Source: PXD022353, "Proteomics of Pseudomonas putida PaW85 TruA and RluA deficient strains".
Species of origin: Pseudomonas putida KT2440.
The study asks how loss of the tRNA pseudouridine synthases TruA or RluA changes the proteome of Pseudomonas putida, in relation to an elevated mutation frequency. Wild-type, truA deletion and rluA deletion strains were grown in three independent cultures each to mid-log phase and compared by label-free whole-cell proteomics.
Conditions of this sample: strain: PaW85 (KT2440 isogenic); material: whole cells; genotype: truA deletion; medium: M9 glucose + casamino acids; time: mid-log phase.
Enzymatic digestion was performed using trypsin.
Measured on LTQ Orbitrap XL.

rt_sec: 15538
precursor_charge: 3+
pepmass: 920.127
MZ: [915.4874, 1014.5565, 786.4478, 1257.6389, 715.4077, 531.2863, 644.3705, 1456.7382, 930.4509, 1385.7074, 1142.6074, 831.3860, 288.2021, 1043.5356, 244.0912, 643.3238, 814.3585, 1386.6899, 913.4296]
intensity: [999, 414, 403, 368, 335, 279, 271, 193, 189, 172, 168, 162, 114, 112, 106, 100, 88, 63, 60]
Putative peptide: VLNC[Carbamidomethyl]GVGMVIC[Carbamidomethyl]VAQDQVEAALNELR (99%)
Molecular formula: C115H196N34O38S3; Theoretical neutral mass: 2757.3612 Da; Matched intensity: 99%; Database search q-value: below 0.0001; Measured neutral mass: 2757.359 Da
Fragment assignments: 244.0912 int(QD) | 288.2021 y_2 | 531.2863 y_4 | 643.3238 b_6 | 644.3705 y_5 | 715.4077 y_6 | 786.4478 y_7 | 814.3585 b_8-NH3 | 831.3860 b_8 | 913.4296 b_9-NH3 | 915.4874 y_8 | 930.4509 b_9 | 1014.5565 y_9 | 1043.5356 b_10 | 1142.6074 y_10 | 1257.6389 y_11 | 1385.7074 y_12 | 1456.7382 y_13